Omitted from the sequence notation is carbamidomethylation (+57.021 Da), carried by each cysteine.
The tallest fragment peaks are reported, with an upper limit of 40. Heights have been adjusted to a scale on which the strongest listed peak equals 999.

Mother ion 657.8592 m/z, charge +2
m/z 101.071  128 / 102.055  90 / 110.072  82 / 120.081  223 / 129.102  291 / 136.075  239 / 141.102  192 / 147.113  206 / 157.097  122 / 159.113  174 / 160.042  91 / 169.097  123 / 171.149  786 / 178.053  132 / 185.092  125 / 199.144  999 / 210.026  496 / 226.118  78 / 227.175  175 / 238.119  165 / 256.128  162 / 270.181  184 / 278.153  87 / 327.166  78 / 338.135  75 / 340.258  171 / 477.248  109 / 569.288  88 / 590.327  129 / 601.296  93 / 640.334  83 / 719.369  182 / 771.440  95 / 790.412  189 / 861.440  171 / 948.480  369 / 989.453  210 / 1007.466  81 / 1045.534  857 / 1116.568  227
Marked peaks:
147.113: y1+
278.153: y2+
477.248: y4+
590.327: y5+
719.369: y6+
790.412: y7+
861.440: y8+
948.480: y9+
1045.534: y10+
1116.568: y11+
199.144: b2+
270.181: b3+
129.102: y1-H2O+
171.149: a2+
141.102: internal AP-CO
157.097: internal PS-CO
169.097: internal AP
185.092: internal PS
238.119: internal APS-H2O
256.128: internal APS
327.166: internal APSA
569.288: internal PSAAEL
101.071: immonium Q
102.055: immonium E
Top candidate: VVAPSAAELAQMK
Confidence: confident, 99%
Molecular formula: C57H99N15O18S; Mass error: +1.9 ppm; Bonds covered: 10 of 12; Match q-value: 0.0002; Precursor neutral mass: 1313.704 Da

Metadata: Proteolysis: trypsin. Instrument used: Orbitrap Fusion. Peaks come from MaxQuant's processed lists, in which most multiply charged fragments are given as 1+.